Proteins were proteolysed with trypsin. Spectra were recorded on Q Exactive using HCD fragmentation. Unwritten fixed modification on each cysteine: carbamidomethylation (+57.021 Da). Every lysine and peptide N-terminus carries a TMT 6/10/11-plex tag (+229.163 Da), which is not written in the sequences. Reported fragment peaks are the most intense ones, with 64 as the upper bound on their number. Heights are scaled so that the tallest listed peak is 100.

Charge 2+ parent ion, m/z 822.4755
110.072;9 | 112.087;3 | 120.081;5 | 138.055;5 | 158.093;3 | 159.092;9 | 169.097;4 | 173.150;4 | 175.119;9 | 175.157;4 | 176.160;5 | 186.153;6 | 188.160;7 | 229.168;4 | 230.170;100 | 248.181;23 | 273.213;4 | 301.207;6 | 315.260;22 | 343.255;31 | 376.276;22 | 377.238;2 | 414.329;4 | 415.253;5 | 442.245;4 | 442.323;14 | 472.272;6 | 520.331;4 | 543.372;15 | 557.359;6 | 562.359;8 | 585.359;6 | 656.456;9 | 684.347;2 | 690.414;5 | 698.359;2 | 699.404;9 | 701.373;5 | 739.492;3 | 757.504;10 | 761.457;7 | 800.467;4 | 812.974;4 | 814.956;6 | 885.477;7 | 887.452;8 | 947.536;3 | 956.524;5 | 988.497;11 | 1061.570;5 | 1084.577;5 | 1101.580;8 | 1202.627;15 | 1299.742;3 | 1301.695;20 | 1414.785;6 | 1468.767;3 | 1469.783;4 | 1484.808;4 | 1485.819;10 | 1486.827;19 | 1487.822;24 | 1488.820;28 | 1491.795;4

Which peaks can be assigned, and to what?
ion	m/z
y1+ +R	175.119
y7+	701.373
y8+ +W	887.452
y9+ +T	988.497
y10+ +I	1101.580
y11+ +T	1202.627
y12+ +V	1301.695
b1+ +I	343.255
b2+ +V	442.323
b3+ +T	543.372
b4+ +I	656.456
b5+ +T	757.504
b10+	1299.742
y1-NH3+	158.093
y4-NH3+	442.245
y7-NH3+	684.347
b5-H2O+	739.492
a1+	315.260
a2+	414.329
int(VTIT)	415.253
immonium R-NH3	112.087
immonium W	159.092
intact tag	230.170

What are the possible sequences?
IVTITWGGQNIGR
Probability correct: 0.99

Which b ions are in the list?
b1, b2, b3, b4, b5 and b10.

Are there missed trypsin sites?
Missed cleavages: none.

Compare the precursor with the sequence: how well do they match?
The m/z calculates to 822.4752, so the error is +0.4 ppm.

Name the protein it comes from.
Filamin-A (FLNA, P21333), residues 551 to 563.